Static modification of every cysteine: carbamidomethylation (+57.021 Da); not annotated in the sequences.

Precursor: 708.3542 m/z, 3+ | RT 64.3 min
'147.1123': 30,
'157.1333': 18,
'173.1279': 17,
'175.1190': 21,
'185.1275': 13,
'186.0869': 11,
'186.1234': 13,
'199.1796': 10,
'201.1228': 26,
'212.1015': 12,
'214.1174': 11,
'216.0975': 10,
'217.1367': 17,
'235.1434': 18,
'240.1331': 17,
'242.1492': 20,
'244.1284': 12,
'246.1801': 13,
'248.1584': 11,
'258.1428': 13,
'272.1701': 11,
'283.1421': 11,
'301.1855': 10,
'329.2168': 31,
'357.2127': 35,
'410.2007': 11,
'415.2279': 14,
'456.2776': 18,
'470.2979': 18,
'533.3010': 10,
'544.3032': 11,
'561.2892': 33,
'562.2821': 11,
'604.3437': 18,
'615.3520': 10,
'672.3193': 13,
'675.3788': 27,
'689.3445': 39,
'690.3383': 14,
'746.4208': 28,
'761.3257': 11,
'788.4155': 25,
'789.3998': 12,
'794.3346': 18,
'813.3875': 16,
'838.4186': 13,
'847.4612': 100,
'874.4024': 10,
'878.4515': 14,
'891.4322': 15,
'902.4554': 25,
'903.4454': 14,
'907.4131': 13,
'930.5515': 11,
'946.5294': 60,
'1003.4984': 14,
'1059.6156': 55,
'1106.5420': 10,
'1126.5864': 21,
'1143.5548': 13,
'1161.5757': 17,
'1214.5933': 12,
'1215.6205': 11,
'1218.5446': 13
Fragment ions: 147.11 [y1+], 242.15 [b3+], 246.18 [y2+], 357.21 [y3-H2O+], 410.20 [b5-NH3+], 561.29 [y5+], 672.32 [y6-NH3+], 689.34 [y6+], 761.33 [b8-NH3+], 788.42 [y7+], 874.40 [b9-NH3+], 891.43 [b9+], 902.46 [y8+], 1003.50 [y9+], 1143.55 [y11-H2O+], 1161.58 [y11+], 1214.59 [y12-H2O+]
Ranking:
1. AGIANMYGIAGTTNVQGEEVK (99%)
Backbone bonds with an ion: 10 of 20
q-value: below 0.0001
Source protein: Fructose-1,6-bisphosphatase isozyme 2 (100114529, A0A7M7IPB6)
Organism: Nasonia vitripennis
Stretches of unproven order: A1-I3, A4-I9, G11-T12, G17-E19
Probably mixed in: LSGVLVTAAASTVAR (2+), giving 175.12 [y1+], 201.12 [b2+], 258.14 [b3+], 470.30 [b5+], 533.30 [y5+], 604.34 [y6+], 675.38 [y7+], 847.46 [y9+], 946.53 [y10+], 1059.62 [y11+]

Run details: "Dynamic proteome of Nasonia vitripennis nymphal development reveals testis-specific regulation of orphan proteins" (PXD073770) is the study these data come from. organism=Nasonia vitripennis. For digestion, trypsin was used. The instrument was Q Exactive HF.